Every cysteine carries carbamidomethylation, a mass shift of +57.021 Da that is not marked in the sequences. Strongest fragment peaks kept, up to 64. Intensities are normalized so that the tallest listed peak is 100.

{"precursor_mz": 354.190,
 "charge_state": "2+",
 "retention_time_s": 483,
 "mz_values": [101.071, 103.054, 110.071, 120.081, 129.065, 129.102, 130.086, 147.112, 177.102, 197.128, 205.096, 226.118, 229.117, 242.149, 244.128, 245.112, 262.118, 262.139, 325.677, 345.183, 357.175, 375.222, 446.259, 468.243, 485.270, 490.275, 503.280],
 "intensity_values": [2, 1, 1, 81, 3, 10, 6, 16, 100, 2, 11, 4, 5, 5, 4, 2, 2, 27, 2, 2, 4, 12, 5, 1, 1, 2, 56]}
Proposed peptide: GFGALDK (prob. 99%)
Monoisotopic mass: 706.3650 Da
Bonds covered: 6 of 6
Species: Dictyostelium discoideum
Residues the ladder does not order: none
Fragment matches: 147.112 = y1, 262.139 = y2, 375.222 = y3, 446.259 = y4, 503.280 = y5, 325.677 = y6²⁺, 205.096 = b2, 262.118 = b3, 129.102 = y1-H2O, 130.086 = y1-NH3, 244.128 = y2-H2O, 245.112 = y2-NH3, 485.270 = y5-H2O, 177.102 = a2, 345.183 = parent-H2O²⁺, 101.071 = int(GA-CO), 129.065 = int(GA), 229.117 = int(LD), 242.149 = int(GAL), 357.175 = int(GALD), 120.081 = F immonium

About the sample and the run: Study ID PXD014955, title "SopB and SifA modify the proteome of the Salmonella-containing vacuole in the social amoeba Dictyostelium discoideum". Species listed for the study: Dictyostelium discoideum and Salmonella enterica subsp. enterica serovar Typhimurium str. 14028S. Experimental condition: fraction: gel slice 6. Proteins were proteolysed with trypsin. Instrument used: Q Exactive. Fragmentation used: HCD.